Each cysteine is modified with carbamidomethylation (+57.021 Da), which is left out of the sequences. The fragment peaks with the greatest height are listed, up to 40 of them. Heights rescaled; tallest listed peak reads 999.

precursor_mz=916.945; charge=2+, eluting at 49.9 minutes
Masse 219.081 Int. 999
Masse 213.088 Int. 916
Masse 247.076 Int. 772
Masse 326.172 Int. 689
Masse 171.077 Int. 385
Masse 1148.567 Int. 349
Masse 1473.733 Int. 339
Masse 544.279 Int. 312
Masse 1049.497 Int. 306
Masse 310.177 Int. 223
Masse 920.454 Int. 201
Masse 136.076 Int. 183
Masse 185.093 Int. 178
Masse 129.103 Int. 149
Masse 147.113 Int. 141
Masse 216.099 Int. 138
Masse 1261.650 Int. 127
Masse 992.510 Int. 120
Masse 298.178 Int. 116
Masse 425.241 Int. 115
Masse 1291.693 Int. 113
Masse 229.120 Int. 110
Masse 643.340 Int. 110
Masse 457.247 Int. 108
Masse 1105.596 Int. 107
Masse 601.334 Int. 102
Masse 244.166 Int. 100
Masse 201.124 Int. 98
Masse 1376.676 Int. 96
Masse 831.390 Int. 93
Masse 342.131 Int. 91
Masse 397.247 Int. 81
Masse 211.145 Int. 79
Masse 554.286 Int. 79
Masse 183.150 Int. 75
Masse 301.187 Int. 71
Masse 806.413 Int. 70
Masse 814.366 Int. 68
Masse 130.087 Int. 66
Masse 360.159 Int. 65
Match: DMLPDIVENYVSFYK - 99%
Modified residues: none; Elemental formula: C85H125N17O26S; Share of listed intensity explained: 80%; Bond coverage: 12 of 14; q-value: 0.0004; Organism: Plasmodium falciparum; Residues the ladder does not order: D1-M2, Y10-V11
Interpreted peaks: y_1-H2O = 129.103, y_1-NH3 = 130.087, immonium Y = 136.076, y_1 = 147.113, int. LP-CO = 183.150, int. PD-CO = 185.093, int. DI-CO = 201.124, int. LP = 211.145, int. PD = 213.088, a_2 = 219.081, int. DI = 229.120, b_2 = 247.076, y_2 = 310.177, int. LPD = 326.172, b_3 = 360.159, int. PDIV = 425.241, y_3 = 457.247, y_4 = 544.279, int. PDIVE = 554.286, y_6 = 806.413, y_7 = 920.454, y_8 = 1049.497, y_9 = 1148.567, y_10 = 1261.650, y_11 = 1376.676, y_12 = 1473.733

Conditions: The specimen is from Plasmodium falciparum 3D7. Recorded for this sample: strain: 3D7; genotype: PfMed31 HA-tagged; treatment: bait: PfMed31-HA. Protein cleavage by trypsin. Spectra from Q Exactive.